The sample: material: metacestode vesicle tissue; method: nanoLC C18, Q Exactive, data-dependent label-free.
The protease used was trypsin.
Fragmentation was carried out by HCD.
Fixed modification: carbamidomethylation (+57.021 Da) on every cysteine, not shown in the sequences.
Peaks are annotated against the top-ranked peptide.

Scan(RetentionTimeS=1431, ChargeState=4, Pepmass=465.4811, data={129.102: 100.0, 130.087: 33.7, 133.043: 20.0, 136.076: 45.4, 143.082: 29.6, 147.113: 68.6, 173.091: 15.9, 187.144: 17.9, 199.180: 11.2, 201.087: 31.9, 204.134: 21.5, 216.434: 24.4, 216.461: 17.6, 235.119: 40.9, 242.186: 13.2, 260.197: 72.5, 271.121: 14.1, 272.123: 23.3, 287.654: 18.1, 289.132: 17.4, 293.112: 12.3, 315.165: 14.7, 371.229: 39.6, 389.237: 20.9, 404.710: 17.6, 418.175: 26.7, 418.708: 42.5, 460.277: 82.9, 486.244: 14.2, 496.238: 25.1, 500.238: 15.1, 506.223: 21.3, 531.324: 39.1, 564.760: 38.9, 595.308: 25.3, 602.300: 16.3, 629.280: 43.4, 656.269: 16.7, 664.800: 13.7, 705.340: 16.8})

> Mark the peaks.
y1-H2O at 129.102 | y1-NH3 at 130.087 | a1 at 133.043 | imm. Y at 136.076 | int(AA) at 143.082 | y1 at 147.113 | int(EA-CO) at 173.091 | int(EA) at 201.087 | int(PH) at 235.119 | y2-H2O at 242.186 | y2 at 260.197 | b2-H2O at 271.121 | int(EAA) at 272.123 | b2 at 289.132 | int(YE) at 293.112 | y3-H2O at 371.229 | y3 at 389.237 | b3 at 418.175 | b7 2+ at 418.708 | y4 at 460.277 | b8 2+ at 500.238 | b9 2+ at 564.760 | b5 at 602.300 | b10 2+ at 629.280 | int(PHYEE) at 656.269 | b11 2+ at 664.800

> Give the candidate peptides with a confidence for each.
1. CKELAPHYEEAAAELK	secure, 99%